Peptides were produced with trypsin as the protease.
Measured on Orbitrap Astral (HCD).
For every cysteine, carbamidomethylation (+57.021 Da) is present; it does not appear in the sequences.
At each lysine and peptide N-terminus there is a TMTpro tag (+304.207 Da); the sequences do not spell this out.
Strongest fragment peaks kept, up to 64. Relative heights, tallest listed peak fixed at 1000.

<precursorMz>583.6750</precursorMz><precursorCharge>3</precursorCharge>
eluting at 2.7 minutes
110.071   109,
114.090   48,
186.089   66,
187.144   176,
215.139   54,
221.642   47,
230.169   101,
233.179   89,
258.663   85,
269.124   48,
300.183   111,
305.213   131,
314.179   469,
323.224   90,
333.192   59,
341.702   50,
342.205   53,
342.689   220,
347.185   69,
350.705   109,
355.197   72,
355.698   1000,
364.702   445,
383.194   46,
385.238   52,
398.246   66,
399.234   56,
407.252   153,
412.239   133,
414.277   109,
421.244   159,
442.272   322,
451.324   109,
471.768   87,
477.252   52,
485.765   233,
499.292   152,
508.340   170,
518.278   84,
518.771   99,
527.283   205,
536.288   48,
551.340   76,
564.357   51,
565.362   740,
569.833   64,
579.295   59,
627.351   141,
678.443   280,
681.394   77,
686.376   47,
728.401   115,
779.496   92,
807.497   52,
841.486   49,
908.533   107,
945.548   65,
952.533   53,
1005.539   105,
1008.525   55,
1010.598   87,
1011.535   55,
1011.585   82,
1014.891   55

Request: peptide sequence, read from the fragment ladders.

With a charge of 3+, the precursor at m/z 583.6750 amounts to 1748.003 Da as a neutral molecule.

y series, reading in from the C-terminus, initial value water plus a proton (19.018):
y1 451.324: +432.306 = K(+304.21)
y2 508.340: +57.016 = G
y3 565.362: +57.022 = G
y4 678.443: +113.081 = L/I
y5 779.496: +101.053 = T
y6 908.533: +129.037 = E
Intact peptide (MH+) less the final y ion: 840.48 = a stretch of undetermined residues

Starting from a proton (1.007), the b series reads from the N-terminus:
b1 442.272: +441.265 = H with the terminal +304.21
b2 499.292: +57.020 = G
b3 627.351: +128.059 = Q
b4 728.401: +101.050 = T
b5 841.486: +113.085 = L/I

So the match is HGQTLETLGGK, and its mass works out to 1748.008 Da. The steps do not tell L from I, so the letters chosen there are not shown by the ladders.

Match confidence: high
Ions assigned: y1 = 451.324, y2 = 508.340, y3 = 565.362, y4 = 678.443, y5 = 779.496, y6 = 908.533, b1 = 442.272, b1++ = 221.642, b2 = 499.292, b3 = 627.351, b3++ = 314.179, b4 = 728.401, b4++ = 364.702, b5 = 841.486, b5++ = 421.244, b6++ = 485.765, b7++ = 536.288, b4-H2O++ = 355.698, b5-H2O++ = 412.239, b6-NH3++ = 477.252, b7-H2O++ = 527.283, a1 = 414.277, internal TL-CO = 187.144, internal TL = 215.139, H immonium = 110.071, cleaved tag = 305.213